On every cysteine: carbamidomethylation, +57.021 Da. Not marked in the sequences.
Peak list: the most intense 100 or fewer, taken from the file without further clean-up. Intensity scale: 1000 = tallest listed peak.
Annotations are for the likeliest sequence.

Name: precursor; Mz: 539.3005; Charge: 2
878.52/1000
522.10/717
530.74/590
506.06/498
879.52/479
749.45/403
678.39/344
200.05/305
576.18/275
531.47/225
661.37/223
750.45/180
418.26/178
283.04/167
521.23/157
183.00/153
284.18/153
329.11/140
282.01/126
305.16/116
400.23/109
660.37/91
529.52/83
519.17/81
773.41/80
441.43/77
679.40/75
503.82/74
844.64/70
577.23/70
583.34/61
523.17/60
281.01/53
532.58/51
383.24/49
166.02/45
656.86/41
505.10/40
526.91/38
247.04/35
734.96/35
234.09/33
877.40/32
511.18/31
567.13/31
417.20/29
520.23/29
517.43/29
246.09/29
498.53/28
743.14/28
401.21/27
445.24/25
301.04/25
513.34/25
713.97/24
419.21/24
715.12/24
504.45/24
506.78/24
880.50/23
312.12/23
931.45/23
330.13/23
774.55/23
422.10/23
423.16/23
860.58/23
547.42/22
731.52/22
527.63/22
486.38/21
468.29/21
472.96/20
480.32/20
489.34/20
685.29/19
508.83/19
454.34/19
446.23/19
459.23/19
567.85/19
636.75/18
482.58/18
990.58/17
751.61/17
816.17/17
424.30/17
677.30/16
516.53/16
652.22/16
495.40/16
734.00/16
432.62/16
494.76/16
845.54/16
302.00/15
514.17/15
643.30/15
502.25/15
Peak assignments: 234.09 [y(2)] | 305.16 [y(3)] | 418.26 [y(4)] | 531.47 [y(5)] | 678.39 [y(6)] | 749.45 [y(7)] | 878.52 [y(8)] | 503.82 [y(9)^2] | 200.05 [b(2)] | 329.11 [b(3)] | 660.37 [b(6)] | 773.41 [b(7)] | 931.45 [b(9)] | 513.34 [y(5)-18] | 661.37 [y(6)-17] | 731.52 [y(7)-18] | 860.58 [y(8)-18] | 183.00 [b(2)-17] | 312.12 [b(3)-17] | 383.24 [b(4)-17] | 400.23 [b(4) or y(4)-18] | 419.21 [y(4)+i] | 532.58 [y(5)+i] | 679.40 [y(6)+i] | 750.45 [y(7)+i] | 774.55 [b(7)+i] | 879.52 [y(8)+i]
Candidates:
  AQEAFIIASK, very high
Mods: none
Chemical formula: C49H80N12O15
Mass error: -0.2 ppm
Explained intensity: 50%
Neutral mass: 1076.586 Da

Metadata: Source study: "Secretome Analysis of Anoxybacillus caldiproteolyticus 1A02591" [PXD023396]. Origin (species): Thermaerobacillus caldiproteolyticus. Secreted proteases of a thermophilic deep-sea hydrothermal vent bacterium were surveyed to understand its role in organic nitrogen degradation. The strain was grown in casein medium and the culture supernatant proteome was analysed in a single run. The sample: strain: 1A02591; material: culture supernatant (secretome); medium: casein medium (0.3% casein, 0.2% yeast extract, artificial seawater, pH 7.5); time: 12 h growth at 55°C; extract: TCA/acetone precipitated proteins, trypsin digest; genome: JAEILW000000000. Cleavage enzyme: trypsin. Acquired on LTQ Orbitrap Elite with CID. Expect fragment mass errors of up to 0.5 m/z.